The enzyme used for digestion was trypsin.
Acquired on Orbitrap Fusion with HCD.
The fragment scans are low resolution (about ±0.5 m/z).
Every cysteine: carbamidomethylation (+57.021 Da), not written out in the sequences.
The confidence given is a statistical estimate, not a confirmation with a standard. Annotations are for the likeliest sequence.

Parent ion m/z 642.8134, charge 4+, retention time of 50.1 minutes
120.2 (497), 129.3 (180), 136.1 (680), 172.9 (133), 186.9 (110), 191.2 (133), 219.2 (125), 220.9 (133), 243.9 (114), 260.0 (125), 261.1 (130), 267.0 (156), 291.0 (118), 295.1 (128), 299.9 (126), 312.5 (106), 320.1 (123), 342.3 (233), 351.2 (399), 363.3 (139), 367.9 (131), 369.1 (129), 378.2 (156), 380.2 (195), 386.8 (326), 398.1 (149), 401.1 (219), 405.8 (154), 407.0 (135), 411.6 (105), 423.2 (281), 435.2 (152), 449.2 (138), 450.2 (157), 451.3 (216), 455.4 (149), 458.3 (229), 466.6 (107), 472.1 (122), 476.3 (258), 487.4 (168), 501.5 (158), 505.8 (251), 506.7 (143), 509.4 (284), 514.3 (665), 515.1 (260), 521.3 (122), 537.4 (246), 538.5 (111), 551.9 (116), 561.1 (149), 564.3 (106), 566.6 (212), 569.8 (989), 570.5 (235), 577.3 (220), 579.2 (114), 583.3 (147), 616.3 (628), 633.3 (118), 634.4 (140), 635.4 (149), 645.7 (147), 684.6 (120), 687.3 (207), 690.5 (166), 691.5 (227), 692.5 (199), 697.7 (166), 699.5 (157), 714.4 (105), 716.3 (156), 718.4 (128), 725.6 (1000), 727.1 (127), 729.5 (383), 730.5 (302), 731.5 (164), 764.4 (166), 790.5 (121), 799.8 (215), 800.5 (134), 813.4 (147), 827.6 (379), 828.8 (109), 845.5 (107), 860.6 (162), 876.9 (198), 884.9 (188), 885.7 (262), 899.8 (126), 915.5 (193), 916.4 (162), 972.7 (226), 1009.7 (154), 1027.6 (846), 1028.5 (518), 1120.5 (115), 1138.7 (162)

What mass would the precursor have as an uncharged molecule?
First m/z − 1.00728, then × 4: 2567.224 Da.

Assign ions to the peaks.
immonium F = 120.2, y1-H2O = 129.3, immonium Y = 136.1, y2 = 261.1, y3 = 398.1, y4 = 455.4, b5 = 501.5, y9^2 = 514.3, y5 = 583.3, b6 = 616.3, y12^2 = 725.6, b7 = 729.5, b8 = 800.5, y14^2 = 827.6, b9 = 915.5, b10 = 972.7, y9-H2O = 1009.7, y9 = 1027.6, y9 M+1 = 1028.5

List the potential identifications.
GTREGDLADGFYMQPTVFKGHNK
Chance of being right: 99%

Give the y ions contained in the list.
y2, y3, y4, y5, y9, y12 and y14.